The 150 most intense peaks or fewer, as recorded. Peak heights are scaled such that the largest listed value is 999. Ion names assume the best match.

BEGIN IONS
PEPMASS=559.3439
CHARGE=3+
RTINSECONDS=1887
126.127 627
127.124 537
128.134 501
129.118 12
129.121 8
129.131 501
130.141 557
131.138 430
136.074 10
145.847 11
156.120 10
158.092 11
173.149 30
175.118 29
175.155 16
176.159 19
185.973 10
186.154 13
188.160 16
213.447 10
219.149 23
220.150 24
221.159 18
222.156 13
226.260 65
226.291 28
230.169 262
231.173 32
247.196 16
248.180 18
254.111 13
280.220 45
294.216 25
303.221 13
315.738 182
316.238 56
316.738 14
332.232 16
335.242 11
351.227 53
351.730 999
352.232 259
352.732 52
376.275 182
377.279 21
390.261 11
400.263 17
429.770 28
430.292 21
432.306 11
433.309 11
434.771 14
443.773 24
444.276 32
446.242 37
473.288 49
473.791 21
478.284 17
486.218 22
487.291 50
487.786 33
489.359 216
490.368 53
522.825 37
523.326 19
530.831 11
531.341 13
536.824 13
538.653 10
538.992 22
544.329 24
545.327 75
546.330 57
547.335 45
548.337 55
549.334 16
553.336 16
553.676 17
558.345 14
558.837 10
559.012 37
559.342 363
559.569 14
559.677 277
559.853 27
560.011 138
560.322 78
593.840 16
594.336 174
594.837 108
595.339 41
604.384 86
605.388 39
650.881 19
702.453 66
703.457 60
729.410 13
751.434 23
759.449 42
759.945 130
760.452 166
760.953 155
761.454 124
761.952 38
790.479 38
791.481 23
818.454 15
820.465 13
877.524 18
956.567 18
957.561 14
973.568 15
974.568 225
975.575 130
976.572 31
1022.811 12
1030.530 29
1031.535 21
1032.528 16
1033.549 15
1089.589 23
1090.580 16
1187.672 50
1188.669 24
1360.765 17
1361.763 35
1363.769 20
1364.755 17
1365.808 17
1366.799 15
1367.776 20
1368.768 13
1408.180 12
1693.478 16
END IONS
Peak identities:
376.275: y1+
489.359: y2+
604.384: y3+
790.479: y5+
877.524: y6+
974.568: y7+
487.786: y7++
1089.589: y8+
294.216: b1++
702.453: b2+
351.730: b2++
400.263: b3++
443.773: b4++
973.568: b5+
487.291: b5++
536.824: b6++
1187.672: b7+
594.336: b7++
650.881: b8++
956.567: y7-H2O+
434.771: b4-H2O++
478.284: b5-H2O++
553.336: precursor-H2O+++
559.342: precursor+++
486.218: internal PSSVD
230.169: tag ion
126.127: reporter ion
127.124: reporter ion
128.134: reporter ion
129.131: reporter ion
130.141: reporter ion
131.138: reporter ion
231.173: tag ion M+1
352.232: b2++ M+1
352.732: b2++ M+2
377.279: y1+ M+1
559.677: precursor+++ M+1
560.011: precursor+++ M+2
594.837: b7++ M+1
595.339: b7++ M+2
605.388: y3+ M+1
703.457: b2+ M+1
791.481: y5+ M+1
975.575: y7+ M+1
976.572: y7+ M+2
1188.669: b7+ M+1
Top candidate: [TMT6plex]-K[TMT6plex]DPSSVDIK[TMT6plex]
P(correct): 0.99
Calculated mass: 1675.0125 Da
Share of listed intensity explained: 73%
Bond coverage: 8 of 8
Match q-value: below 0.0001
Order not shown by the fragments: none

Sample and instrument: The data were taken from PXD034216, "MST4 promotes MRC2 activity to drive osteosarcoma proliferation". Organism of origin: Homo sapiens. Recorded for this sample: strain: SaOS-2; material: osteosarcoma cells; tmt mix: MST4 overexpression and empty vector control, three replicates each. Digestion protease: trypsin. The spectra come from Orbitrap Fusion, and fragmentation was by HCD.